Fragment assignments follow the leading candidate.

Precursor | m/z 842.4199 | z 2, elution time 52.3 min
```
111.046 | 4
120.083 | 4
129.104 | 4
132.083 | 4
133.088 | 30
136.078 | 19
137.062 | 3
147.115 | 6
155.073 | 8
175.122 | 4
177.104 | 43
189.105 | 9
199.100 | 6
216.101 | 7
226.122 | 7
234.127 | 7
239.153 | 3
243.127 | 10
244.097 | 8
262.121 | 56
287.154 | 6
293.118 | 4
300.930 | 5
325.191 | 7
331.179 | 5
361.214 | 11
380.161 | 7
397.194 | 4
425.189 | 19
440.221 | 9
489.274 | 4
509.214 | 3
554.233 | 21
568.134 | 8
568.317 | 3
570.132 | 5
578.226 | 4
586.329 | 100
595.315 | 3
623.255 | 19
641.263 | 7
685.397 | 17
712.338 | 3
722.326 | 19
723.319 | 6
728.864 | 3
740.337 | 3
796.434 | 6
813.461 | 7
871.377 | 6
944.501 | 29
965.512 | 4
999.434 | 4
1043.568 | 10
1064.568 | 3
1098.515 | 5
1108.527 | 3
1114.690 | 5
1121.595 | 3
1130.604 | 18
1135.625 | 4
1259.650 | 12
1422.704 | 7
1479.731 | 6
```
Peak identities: y1 147.115 | y3 361.214 | y4 489.274 | y5 586.329 | y6 685.397 | y7 813.461 | y8 944.501 | y9 1043.568 | y10 1130.604 | y11 1259.650 | y12 1422.704 | y13 1479.731 | b2 262.121 | b3 425.189 | b4 554.233 | b5 641.263 | b6 740.337 | b7 871.377 | b8 999.434 | b9 1098.515 | y1-H2O 129.104 | y5-H2O 568.317 | y7-NH3 796.434 | b5-H2O 623.255 | b6-H2O 722.326 | a1 177.104 | a2 234.127 | a3 397.194 | a6 712.338 | int. PQ 226.122 | int. YE 293.118 | int. QVP 325.191 | int. PQVD 440.221 | imm(F) 120.083 | imm(Y) 136.078
Peptide call: (+57.02)-FGYESVMQVPQVDK
Estimated confidence: 90%
Close rivals: -
Modifications: carbamidomethylation on the N-terminus
Calculated monoisotopic mass: 1682.7974 Da
Precursor error: +16.5 ppm
Intensity explained: 74%
Cleavages seen: 12 of 13
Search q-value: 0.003
Protein: Large ribosomal subunit protein uL5 (rplE, A0A1D2KUG4)
Protein's organism: Brochothrix thermosphacta
Precursor neutral mass: 1682.825 Da

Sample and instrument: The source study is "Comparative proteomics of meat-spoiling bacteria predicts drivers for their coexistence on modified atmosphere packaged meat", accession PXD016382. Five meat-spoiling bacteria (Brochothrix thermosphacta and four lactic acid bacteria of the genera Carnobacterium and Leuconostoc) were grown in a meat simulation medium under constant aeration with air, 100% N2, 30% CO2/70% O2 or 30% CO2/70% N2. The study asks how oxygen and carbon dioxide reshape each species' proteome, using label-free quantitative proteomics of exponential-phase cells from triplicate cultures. Experimental condition: material: bacterial cells; medium: meat simulation medium; time: exponential growth phase. The digesting enzyme was trypsin. Data were collected with HCD fragmentation on Q Exactive HF-X.